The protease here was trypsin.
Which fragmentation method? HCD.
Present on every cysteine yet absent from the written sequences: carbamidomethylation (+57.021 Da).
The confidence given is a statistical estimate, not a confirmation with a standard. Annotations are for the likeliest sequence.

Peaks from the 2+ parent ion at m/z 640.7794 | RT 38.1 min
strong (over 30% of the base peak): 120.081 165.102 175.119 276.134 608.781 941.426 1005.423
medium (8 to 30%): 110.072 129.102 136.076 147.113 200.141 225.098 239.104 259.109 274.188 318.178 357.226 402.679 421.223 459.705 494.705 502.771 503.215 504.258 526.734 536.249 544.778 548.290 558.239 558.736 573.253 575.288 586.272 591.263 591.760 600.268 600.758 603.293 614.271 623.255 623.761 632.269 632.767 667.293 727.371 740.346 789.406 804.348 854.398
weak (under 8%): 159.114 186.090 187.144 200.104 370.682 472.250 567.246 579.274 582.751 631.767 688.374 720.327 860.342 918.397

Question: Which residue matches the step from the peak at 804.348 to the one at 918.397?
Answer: The step is 114.049; asparagine (N) has residue mass 114.043 and matches it.

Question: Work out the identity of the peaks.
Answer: 175.12 (y1 +R), 274.19 (y2 +V), 421.22 (y3 +M[+15.9949]), 536.25 (y4 +D), 667.29 (y5 +M), 804.35 (y6 +H), 402.68 (y6++), 918.40 (y7 +N), 459.71 (y7++), 1005.42 (y8 +S), 503.22 (y8++), 567.25 (y9++ +Q), 276.13 (b2 +FQ), 614.27 (b5 +SNH), 860.34 (b7 +MD), 357.23 (y3-CH4SO), 472.25 (y4-CH4SO), 603.29 (y5-CH4SO), 370.68 (y6-CH4SO++), 854.40 (y7-CH4SO), 941.43 (y8-CH4SO), 494.71 (y8-NH3++), 558.24 (y9-H2O++), 558.74 (y9-NH3++), 259.11 (b2-NH3), 586.27 (a5), 608.78 (prec-CH4SO++), 631.77 (prec-H2O++), 632.27 (prec-NH3++), 110.07 (imm(H)), 120.08 (imm(F)), 632.77 (prec-NH3++ M+1)

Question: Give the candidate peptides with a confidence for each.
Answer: FQSNHMDM[+15.9949]VR (99%)

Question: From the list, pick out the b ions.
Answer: b2, b5 and b7.

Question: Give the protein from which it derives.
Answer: 5-formyltetrahydrofolate cyclo-ligase (MTHFS, P49914), residues 85 to 94.